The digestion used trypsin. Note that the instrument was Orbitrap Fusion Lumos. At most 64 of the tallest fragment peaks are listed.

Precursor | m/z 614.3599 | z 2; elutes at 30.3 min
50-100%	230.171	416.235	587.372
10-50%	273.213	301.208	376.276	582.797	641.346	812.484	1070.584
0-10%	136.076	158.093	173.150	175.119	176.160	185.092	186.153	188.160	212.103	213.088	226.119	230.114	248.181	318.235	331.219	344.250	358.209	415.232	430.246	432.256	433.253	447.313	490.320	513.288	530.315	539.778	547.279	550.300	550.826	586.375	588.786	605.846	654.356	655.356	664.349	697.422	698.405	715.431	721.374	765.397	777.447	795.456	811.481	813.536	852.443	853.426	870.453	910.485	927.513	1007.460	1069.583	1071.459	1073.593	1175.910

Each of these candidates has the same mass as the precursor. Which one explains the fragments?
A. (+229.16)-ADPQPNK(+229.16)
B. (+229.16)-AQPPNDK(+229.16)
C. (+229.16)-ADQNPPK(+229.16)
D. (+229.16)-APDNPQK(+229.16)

Answer A: (+229.16)-ADPQPNK(+229.16). The matched b and y ions number 11 for A, 4 for B, 6 for C and 6 for D.

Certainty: 0.99
Identified fragments: 185.092 internal DP-CO | 212.103 internal PN | 213.088 internal DP | 226.119 internal PQ | 230.171 intact tag | 273.213 a1 | 301.208 b1 | 376.276 y1 | 416.235 b2 | 490.320 y2 | 513.288 b3 | 587.372 y3 | 605.846 prec-NH3²⁺ | 641.346 b4 | 697.422 y4-H2O | 698.405 y4-NH3 | 715.431 y4 | 721.374 b5-NH3 | 795.456 y5-NH3 | 812.484 y5 | 852.443 b6 | 910.485 y6-NH3 | 927.513 y6